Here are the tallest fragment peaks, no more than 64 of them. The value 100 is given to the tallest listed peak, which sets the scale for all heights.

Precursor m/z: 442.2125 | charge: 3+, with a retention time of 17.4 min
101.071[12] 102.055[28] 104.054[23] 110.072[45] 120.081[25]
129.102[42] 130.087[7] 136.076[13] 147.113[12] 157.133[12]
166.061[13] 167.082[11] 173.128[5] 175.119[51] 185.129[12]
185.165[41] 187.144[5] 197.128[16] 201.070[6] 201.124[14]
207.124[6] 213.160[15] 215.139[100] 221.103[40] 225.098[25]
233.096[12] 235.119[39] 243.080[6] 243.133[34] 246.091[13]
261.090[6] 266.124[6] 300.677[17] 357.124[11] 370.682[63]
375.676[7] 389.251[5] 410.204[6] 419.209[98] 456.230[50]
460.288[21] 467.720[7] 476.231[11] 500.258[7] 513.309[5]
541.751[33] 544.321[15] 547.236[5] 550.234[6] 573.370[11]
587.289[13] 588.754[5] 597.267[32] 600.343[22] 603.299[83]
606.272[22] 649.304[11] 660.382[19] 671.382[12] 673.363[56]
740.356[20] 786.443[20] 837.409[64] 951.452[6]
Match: LEMNPHFGSHR, probability 99%
PTMs: none | Mass error: +1.1 ppm | Explained intensity: 62% | Backbone bonds with an ion: 8 of 10 | Species: Homo sapiens | Stretches of unproven order: G8-H10
Assigned peaks: imm(E) (102.055), imm(M) (104.054), imm(H) (110.072), imm(F) (120.081), y1 (175.119), PH-CO internal (207.124), a2 (215.139), SH internal (225.098), EM-CO internal (233.096), PH internal (235.119), EM-H2O internal (243.080), b2 (243.133), MN internal (246.091), EM internal (261.090), y6^2 (370.682), y7-H2O^2 (410.204), y7^2 (419.209), y4 (456.230), y8-NH3^2 (467.720), y8^2 (476.231), y9^2 (541.751), y10-H2O^2 (597.267), y5 (603.299), y10^2 (606.272), y6 (740.356), y7 (837.409), y8 (951.452)

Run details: Species of origin: Homo sapiens. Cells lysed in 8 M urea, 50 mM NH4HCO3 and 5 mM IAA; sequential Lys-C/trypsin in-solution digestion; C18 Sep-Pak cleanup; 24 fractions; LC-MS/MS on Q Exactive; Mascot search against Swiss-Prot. Sample conditions: run type: fraction series; strain: Hep3B; material: cells; health: hepatocellular carcinoma; method: Q Exactive, data-dependent LC-MS/MS; fraction: fraction 6. Tandem mass spectra were obtained by HCD.